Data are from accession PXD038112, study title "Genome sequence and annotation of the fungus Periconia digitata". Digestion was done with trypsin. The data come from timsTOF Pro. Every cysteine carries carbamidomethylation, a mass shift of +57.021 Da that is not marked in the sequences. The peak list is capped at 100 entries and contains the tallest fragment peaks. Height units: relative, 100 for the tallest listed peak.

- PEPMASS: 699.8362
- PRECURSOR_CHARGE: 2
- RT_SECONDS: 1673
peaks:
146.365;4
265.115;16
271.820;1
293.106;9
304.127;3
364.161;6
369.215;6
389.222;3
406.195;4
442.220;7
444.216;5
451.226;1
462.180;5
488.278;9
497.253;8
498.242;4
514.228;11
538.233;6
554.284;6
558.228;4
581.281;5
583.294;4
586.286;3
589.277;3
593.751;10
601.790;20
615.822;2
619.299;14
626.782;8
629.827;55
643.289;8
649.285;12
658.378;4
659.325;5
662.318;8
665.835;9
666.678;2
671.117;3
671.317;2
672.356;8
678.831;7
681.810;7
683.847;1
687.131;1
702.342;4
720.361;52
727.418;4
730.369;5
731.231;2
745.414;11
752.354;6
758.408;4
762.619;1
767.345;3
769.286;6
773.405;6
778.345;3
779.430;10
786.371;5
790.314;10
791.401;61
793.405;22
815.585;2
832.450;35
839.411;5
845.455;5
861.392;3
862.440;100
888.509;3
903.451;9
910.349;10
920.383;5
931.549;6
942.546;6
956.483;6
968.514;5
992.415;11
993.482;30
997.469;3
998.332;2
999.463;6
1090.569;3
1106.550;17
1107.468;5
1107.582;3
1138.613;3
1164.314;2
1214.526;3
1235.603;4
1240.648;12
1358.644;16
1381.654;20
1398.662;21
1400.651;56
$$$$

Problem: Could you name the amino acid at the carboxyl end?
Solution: Lysine, i.e. K.

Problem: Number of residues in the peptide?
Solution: Peptide length = 13 residues.

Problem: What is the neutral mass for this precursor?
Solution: 1397.658 Da. Working: subtract the proton mass 1.00728 from the m/z, then multiply by 2.

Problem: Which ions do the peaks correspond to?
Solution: y5 at 488.278 | y7 +TM at 720.361 | y8 +A at 791.401 | y9 +A at 862.440 | y10 +M at 993.482 | y10++ at 497.253 | y11 +I at 1106.550 | y12 +E at 1235.603 | b2 +YE at 293.106 | b3 +I at 406.195 | y7-H2O at 702.342 | y8-H2O at 773.405 | a2 at 265.115 | parent at 1398.662

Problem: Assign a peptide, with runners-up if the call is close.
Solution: YEIMAATMVGQGK, near certain, 99%